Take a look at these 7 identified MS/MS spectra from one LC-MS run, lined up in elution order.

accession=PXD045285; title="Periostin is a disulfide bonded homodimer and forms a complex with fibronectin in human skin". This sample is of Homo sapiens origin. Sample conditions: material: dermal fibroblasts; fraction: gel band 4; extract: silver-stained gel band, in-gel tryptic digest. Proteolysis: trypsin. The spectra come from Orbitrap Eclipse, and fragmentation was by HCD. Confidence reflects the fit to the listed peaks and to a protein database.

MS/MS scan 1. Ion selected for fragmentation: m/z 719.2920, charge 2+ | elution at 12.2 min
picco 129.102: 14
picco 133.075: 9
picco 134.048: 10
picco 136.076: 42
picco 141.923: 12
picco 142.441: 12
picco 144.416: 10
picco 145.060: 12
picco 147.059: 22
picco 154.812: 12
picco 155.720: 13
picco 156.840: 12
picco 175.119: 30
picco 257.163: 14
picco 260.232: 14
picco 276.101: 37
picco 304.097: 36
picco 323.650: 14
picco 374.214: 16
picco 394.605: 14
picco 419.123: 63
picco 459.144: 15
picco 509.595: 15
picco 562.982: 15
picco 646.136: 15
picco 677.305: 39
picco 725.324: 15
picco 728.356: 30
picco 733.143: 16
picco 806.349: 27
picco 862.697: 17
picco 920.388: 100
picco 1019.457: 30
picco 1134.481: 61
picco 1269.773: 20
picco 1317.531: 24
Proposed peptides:
1. C[+71.0371]EDVNEC[+71.0371]EAQR (confidence 0.90)
Annotated peaks: 147.059 = a1, 175.119 = y1, 276.101 = a2, 304.097 = b2, 374.214 = y3, 419.123 = b3, 677.305 = y5, 806.349 = y6, 920.388 = y7, 1019.457 = y8, 1134.481 = y9

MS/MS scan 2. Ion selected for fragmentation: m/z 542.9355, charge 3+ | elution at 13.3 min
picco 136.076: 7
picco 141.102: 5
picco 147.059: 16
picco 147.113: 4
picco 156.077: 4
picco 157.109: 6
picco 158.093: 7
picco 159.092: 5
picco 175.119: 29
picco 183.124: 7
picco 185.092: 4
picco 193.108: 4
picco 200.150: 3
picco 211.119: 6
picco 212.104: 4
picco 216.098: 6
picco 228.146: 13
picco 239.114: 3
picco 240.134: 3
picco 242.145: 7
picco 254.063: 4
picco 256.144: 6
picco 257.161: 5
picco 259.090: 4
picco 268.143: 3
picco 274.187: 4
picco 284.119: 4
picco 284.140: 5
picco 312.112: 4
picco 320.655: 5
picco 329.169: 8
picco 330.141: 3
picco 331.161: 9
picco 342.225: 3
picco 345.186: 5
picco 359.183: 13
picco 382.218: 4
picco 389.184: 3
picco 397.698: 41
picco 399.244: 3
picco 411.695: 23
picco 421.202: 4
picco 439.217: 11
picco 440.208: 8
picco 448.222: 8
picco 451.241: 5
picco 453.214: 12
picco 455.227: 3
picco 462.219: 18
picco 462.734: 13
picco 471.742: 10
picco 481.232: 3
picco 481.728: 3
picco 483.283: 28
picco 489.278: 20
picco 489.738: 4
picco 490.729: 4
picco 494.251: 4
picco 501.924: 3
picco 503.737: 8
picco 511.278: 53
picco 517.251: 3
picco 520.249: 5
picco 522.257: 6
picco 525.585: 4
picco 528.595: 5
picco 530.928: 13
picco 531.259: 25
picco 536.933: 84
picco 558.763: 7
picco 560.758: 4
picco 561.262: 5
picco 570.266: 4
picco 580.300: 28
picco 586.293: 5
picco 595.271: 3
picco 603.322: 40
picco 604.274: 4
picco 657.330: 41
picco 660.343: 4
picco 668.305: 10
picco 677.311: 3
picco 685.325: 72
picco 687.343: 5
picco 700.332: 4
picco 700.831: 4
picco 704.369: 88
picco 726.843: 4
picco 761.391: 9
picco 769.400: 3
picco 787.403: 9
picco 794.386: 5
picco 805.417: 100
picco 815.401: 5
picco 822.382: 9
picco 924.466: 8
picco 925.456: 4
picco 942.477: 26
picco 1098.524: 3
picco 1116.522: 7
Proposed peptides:
1. RAPWC[+71.0371]HTTNSQVR (confidence 0.90)
Annotated peaks: 157.109 = y1-H2O, 158.093 = y1-NH3, 159.092 = immonium W, 175.119 = y1, 200.150 = a2, 211.119 = b2-NH3, 216.098 = int. TN, 228.146 = b2, 239.114 = int. HT, 256.144 = b4++, 257.161 = y2-NH3, 274.187 = y2, 284.119 = int. C[+71.0371]H-CO, 284.140 = int. PW, 312.112 = int. C[+71.0371]H, 330.141 = int. NSQ, 411.695 = b6++, 453.214 = b7-H2O++, 462.219 = b7++, 462.734 = y8-H2O++, 471.742 = y8++, 483.283 = a4, 489.278 = y4, 494.251 = b4-NH3, 503.737 = b8-H2O++, 511.278 = b4, 536.933 = prec-H2O+++, 558.763 = y9++, 560.758 = b9-H2O++, 561.262 = b9-H2O++ M+1, 586.293 = y5-NH3, 603.322 = y5, 604.274 = b10-H2O++, 657.330 = a5, 677.311 = b11++, 685.325 = b5, 687.343 = y6-NH3, 700.332 = y11++, 700.831 = y11++ M+1, 704.369 = y6, 726.843 = b12++, 787.403 = y7-H2O, 794.386 = a6, 805.417 = y7, 822.382 = b6, 924.466 = y8-H2O, 925.456 = y8-NH3, 942.477 = y8, 1116.522 = y9

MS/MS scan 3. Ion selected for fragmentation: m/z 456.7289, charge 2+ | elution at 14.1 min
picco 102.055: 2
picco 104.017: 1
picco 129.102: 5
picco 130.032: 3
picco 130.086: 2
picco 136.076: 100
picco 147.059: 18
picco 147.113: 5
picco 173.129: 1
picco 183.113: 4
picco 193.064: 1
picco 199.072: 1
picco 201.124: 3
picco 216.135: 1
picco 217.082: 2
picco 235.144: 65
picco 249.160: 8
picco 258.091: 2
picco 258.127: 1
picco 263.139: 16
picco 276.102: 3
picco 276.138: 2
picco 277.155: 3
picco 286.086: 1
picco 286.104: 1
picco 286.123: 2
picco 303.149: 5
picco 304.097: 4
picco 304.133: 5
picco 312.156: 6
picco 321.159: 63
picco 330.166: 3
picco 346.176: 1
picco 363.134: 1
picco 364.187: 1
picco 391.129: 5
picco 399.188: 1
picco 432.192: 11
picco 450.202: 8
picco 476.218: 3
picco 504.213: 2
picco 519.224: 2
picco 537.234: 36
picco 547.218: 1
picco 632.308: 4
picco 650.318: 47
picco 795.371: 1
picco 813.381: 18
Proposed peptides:
1. VYLSEC[+71.0371]K (confidence 0.90)
Annotated peaks: 102.055 = immonium E, 129.102 = y1-H2O, 130.086 = y1-NH3, 136.076 = immonium Y, 147.113 = y1, 173.129 = int. LS-CO, 183.113 = int. LS-H2O, 199.072 = int. SE-H2O, 201.124 = int. LS, 217.082 = int. SE, 235.144 = a2, 249.160 = int. YL-CO, 263.139 = b2, 276.102 = int. EC[+71.0371]-CO, 277.155 = int. YL, 286.086 = int. EC[+71.0371]-H2O, 303.149 = y2-H2O, 304.097 = int. EC[+71.0371], 304.133 = y2-NH3, 312.156 = int. LSE-H2O, 321.159 = y2, 330.166 = int. LSE, 346.176 = int. YLS-H2O, 364.187 = int. YLS, 391.129 = int. SEC[+71.0371], 432.192 = y3-H2O, 450.202 = y3, 504.213 = int. LSEC[+71.0371], 519.224 = y4-H2O, 537.234 = y4, 632.308 = y5-H2O, 650.318 = y5, 795.371 = y6-H2O, 813.381 = y6

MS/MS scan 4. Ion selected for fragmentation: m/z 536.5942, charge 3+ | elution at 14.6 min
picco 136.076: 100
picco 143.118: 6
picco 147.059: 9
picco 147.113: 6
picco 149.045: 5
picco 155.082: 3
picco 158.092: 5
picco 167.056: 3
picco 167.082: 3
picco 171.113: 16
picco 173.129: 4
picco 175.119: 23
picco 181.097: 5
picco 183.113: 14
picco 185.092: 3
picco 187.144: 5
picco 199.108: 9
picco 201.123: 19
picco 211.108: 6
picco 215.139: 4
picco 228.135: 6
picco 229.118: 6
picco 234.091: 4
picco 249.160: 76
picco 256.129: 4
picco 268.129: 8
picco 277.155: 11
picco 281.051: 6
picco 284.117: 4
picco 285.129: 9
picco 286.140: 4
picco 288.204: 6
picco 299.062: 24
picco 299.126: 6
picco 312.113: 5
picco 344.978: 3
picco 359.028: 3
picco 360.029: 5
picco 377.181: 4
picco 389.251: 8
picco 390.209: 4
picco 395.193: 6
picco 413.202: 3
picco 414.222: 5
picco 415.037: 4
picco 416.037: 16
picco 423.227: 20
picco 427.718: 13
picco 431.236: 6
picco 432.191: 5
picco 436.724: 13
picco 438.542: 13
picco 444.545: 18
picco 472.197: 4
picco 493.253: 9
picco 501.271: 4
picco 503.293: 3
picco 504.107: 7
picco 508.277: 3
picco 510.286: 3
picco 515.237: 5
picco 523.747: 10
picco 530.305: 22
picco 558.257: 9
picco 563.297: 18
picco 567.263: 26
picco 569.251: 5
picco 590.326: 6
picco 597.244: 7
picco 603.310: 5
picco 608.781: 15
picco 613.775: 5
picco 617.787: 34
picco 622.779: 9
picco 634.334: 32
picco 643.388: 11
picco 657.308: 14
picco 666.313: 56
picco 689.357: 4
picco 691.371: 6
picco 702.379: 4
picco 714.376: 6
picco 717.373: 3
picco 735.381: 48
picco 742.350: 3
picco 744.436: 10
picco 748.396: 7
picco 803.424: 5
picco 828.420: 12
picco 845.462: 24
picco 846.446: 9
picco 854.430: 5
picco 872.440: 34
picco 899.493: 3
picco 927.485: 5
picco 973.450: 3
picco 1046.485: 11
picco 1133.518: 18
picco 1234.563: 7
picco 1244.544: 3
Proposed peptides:
1. LYPTSC[+71.0371]HTAC[+71.0371]TLR (confidence 0.90)
Annotated peaks: 136.076 = immonium Y, 158.092 = y1-NH3, 171.113 = int. PT-CO, 175.119 = y1, 181.097 = int. PT-H2O, 187.144 = int. TL-CO, 199.108 = int. PT, 215.139 = int. TL, 249.160 = a2, 268.129 = int. PTS-H2O, 277.155 = b2, 284.117 = int. C[+71.0371]H-CO, 286.140 = int. PTS, 288.204 = y2, 312.113 = int. C[+71.0371]H, 389.251 = y3, 427.718 = y7-H2O++, 436.724 = y7++, 444.545 = y11+++, 515.237 = y8-NH3++, 523.747 = y8++, 558.257 = y9-H2O++, 563.297 = y4, 567.263 = y9++, 597.244 = int. PTSC[+71.0371]H, 608.781 = y10-H2O++, 617.787 = y10++, 634.334 = y5, 657.308 = y11-H2O++, 666.313 = y11++, 717.373 = y6-H2O, 735.381 = y6, 854.430 = y7-H2O, 872.440 = y7, 1046.485 = y8, 1133.518 = y9, 1234.563 = y10

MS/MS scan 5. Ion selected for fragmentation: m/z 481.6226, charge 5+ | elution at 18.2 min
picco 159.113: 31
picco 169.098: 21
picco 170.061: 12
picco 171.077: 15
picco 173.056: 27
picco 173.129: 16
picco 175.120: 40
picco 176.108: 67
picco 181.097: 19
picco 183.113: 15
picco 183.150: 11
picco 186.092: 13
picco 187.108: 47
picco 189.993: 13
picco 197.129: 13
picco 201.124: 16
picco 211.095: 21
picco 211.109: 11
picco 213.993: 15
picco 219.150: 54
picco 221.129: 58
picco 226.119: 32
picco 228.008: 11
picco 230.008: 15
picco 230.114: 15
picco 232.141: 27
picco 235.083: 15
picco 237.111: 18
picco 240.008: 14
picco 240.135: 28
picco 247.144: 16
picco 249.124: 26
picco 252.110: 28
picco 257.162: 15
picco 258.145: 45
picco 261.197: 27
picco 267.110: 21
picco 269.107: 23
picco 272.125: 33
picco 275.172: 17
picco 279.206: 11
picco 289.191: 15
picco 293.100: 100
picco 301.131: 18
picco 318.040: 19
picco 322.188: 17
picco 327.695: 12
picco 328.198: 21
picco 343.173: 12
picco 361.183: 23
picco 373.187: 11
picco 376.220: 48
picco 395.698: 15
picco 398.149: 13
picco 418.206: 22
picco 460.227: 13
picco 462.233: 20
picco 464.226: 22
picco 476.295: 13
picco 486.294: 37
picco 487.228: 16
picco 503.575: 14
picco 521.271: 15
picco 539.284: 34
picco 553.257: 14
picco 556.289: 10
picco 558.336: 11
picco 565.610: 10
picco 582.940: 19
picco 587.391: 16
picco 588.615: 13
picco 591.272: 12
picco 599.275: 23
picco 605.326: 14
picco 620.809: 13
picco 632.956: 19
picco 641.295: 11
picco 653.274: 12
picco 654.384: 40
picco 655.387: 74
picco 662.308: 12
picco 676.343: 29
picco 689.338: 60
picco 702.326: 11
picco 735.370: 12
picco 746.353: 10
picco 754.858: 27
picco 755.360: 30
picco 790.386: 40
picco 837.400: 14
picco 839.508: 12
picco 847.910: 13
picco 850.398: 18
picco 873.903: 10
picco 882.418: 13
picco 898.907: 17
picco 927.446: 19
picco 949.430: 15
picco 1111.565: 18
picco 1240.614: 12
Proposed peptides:
1. GDVFTC[+71.0371]SVM[+15.9949]HEALHNHYTQK (confidence 0.90)
Annotated peaks: 173.056 = b2, 226.119 = y5+++, 257.162 = y2-H2O, 258.145 = y2-NH3, 272.125 = b3, 275.172 = y2, 322.188 = int. ALH, 376.220 = y3, 395.698 = y6++, 464.226 = y7++, 521.271 = y4-H2O, 539.284 = y4, 556.289 = y9++, 620.809 = y10++, 676.343 = y5, 689.338 = y11++, 790.386 = y6, 927.446 = y7, 1111.565 = y9, 1240.614 = y10

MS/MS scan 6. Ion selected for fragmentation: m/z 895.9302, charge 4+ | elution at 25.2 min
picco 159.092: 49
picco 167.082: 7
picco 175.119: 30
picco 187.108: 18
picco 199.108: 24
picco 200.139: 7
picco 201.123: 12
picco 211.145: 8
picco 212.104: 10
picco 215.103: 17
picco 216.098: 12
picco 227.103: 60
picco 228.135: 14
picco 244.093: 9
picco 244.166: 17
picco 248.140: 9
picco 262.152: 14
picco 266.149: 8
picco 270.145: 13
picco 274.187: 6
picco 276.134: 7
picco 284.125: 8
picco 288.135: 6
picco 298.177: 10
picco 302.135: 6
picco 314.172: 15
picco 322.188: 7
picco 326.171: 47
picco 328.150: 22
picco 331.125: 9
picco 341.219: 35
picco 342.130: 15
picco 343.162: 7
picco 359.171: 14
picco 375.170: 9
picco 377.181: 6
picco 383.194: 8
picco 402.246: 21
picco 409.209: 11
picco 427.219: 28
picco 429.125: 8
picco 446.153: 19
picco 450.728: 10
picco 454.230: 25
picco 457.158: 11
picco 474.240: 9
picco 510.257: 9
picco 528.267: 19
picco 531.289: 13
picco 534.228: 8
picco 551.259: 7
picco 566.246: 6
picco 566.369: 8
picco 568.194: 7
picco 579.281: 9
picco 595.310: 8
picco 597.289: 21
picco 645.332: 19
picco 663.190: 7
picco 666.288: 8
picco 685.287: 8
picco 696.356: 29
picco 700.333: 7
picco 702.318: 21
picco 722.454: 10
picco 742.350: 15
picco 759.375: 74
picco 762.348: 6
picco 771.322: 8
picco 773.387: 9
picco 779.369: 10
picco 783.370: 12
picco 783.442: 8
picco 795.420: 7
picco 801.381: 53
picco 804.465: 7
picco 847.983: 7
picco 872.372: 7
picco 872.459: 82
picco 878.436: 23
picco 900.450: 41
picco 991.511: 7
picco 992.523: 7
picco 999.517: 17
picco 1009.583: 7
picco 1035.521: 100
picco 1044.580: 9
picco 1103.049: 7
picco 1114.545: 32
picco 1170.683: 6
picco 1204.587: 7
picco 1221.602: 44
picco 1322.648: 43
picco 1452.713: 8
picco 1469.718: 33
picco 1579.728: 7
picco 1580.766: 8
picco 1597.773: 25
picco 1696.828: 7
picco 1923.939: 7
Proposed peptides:
1. TPEVTC[+71.0371]VVVDVSQDDPEVQFTWYINNEQVR (confidence 0.90)
Annotated peaks: 159.092 = immonium W, 175.119 = y1, 187.108 = int. VS, 199.108 = b2, 200.139 = int. VQ-CO, 201.123 = int. VT, 215.103 = int. VD, 216.098 = int. SQ, 227.103 = int. PE, 228.135 = int. VQ, 244.093 = int. QD, 248.140 = int. QF-CO, 266.149 = y4++, 274.187 = y2, 276.134 = int. QF, 284.125 = int. DVS-H2O, 288.135 = int. TW, 302.135 = int. DVS, 314.172 = int. VVD, 326.171 = int. PEV, 328.150 = b3, 331.125 = int. SQD, 342.130 = int. DPE, 359.171 = int. QFT-H2O, 375.170 = int. VTC[+71.0371], 377.181 = int. QFT, 402.246 = y3, 409.209 = b4-H2O, 427.219 = b4, 446.153 = int. SQDD, 454.230 = int. PEVQ, 457.158 = int. DDPE, 474.240 = int. VTC[+71.0371]V, 510.257 = b5-H2O, 528.267 = b5, 531.289 = y4, 645.332 = y5, 700.333 = int. PEVTC[+71.0371]V, 702.318 = b6, 742.350 = y6-NH3, 759.375 = y6, 773.387 = a7, 783.370 = b7-H2O, 801.381 = b7, 872.459 = y7, 900.450 = b8, 999.517 = b9, 1035.521 = y8, 1114.545 = b10, 1221.602 = y9, 1322.648 = y10, 1469.718 = y11, 1597.773 = y12

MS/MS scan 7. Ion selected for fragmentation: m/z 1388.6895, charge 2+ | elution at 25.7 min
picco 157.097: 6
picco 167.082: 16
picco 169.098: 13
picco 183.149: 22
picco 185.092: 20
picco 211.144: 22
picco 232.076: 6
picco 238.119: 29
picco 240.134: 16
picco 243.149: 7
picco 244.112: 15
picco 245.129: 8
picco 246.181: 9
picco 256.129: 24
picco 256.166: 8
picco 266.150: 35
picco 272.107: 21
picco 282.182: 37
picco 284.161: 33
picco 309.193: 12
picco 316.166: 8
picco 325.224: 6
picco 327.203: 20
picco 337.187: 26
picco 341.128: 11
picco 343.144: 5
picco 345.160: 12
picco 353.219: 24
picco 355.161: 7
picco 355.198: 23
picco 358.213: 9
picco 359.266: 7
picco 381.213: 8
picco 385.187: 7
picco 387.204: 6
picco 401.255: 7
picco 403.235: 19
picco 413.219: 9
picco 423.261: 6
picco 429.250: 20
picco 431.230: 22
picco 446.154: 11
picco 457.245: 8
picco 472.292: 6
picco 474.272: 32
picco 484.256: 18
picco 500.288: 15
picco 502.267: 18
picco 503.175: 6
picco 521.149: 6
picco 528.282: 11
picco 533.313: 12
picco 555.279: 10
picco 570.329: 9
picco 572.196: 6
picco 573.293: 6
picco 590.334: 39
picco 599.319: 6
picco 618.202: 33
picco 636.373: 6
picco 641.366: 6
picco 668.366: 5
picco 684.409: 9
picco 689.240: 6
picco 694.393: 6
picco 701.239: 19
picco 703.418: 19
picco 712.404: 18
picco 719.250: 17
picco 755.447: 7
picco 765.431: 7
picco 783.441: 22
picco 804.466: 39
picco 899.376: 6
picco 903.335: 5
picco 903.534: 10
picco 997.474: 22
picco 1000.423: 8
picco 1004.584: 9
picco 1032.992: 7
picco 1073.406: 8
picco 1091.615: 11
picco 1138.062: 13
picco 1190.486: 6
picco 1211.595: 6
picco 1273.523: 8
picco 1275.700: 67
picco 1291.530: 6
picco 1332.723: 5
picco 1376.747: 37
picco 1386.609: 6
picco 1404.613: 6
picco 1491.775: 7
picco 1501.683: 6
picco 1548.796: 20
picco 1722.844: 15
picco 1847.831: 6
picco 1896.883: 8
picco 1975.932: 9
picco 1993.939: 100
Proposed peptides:
1. APSVFPLAPC[+71.0371]C[+71.0371]GDTPSSTVTLGC[+71.0371]LVK (confidence 0.90)
Annotated peaks: 157.097 = int. PS-CO, 167.082 = int. PS-H2O, 169.098 = b2, 183.149 = int. PL-CO, 185.092 = int. PS, 211.144 = int. PL, 232.076 = int. C[+71.0371]G, 238.119 = b3-H2O, 244.112 = int. PC[+71.0371]-CO, 245.129 = int. FP, 246.181 = y2, 256.129 = b3, 266.150 = int. PSV-H2O, 272.107 = int. PC[+71.0371], 282.182 = int. PLA, 284.161 = int. PSV, 327.203 = a4, 337.187 = b4-H2O, 343.144 = int. APC[+71.0371], 345.160 = int. LGC[+71.0371], 355.198 = b4, 358.213 = int. FPL, 359.266 = y3, 387.204 = int. C[+71.0371]LV, 429.250 = int. FPLA, 431.230 = int. PSVF, 446.154 = int. PC[+71.0371]C[+71.0371], 474.272 = a5, 484.256 = b5-H2O, 502.267 = b5, 503.175 = int. PC[+71.0371]C[+71.0371]G, 521.149 = int. C[+71.0371]C[+71.0371]GD, 528.282 = int. PSVFP, 533.313 = y4, 573.293 = int. PSSTVT, 590.334 = y5, 599.319 = b6, 618.202 = int. PC[+71.0371]C[+71.0371]GD, 641.366 = int. PSVFPL, 684.409 = a7, 694.393 = b7-H2O, 703.418 = y6, 712.404 = b7, 719.250 = int. PC[+71.0371]C[+71.0371]GDT, 755.447 = a8, 765.431 = b8-H2O, 783.441 = b8, 804.466 = y7, 903.534 = y8, 997.474 = y18++, 1004.584 = y9, 1032.992 = y19++, 1091.615 = y10, 1138.062 = y21++, 1211.595 = y22++, 1275.700 = y12, 1376.747 = y13, 1491.775 = y14, 1501.683 = b14, 1548.796 = y15, 1722.844 = y16, 1896.883 = y17, 1975.932 = y18-H2O, 1993.939 = y18